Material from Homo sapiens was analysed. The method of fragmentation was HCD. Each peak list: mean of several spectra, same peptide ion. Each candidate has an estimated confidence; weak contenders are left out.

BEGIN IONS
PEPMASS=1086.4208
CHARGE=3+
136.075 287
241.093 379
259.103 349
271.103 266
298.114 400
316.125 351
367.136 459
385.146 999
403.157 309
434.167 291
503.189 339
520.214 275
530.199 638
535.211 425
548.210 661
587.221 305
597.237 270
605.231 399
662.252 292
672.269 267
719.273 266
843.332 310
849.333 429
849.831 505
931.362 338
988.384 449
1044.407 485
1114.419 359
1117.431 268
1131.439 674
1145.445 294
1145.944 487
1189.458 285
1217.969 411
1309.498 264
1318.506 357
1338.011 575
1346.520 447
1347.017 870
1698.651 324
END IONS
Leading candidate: GGSGGSYGGGSGSGGGSGGGYGGGSGGGHSGGSGGGHSGGSGGN (probable, 90%)
Modified residues: none
Calculated monoisotopic mass: 3256.2407 Da
Source protein: Keratin, type I cytoskeletal 9 (KRT9, P35527)
Protein positions: 514-557
Stretches of unproven order: G1-G4, G8-S13, G14-Y21, G22-H29, G31-S33, S38-N44
Interpreted peaks: 535.211 -> y7 | 672.269 -> y8 | 843.332 -> y11 | 1044.407 -> y14 | 1131.439 -> y15 | 849.333 -> y23^2 | 1145.445 -> y31^2 | 1346.520 -> y37^2 | 259.103 -> b4 | 316.125 -> b5 | 403.157 -> b6 | 1114.419 -> y15-NH3 | 1309.498 -> y36-NH3^2 | 1338.011 -> y37-NH3^2 | 241.093 -> b4-H2O | 298.114 -> b5-H2O | 385.146 -> b6-H2O | 548.210 -> b7-H2O | 605.231 -> b8-H2O | 662.252 -> b9-H2O | 719.273 -> b10-H2O | 136.075 -> immonium Y | 849.831 -> y23^2 iso1 | 1145.944 -> y31^2 iso1 | 1347.017 -> y37^2 iso1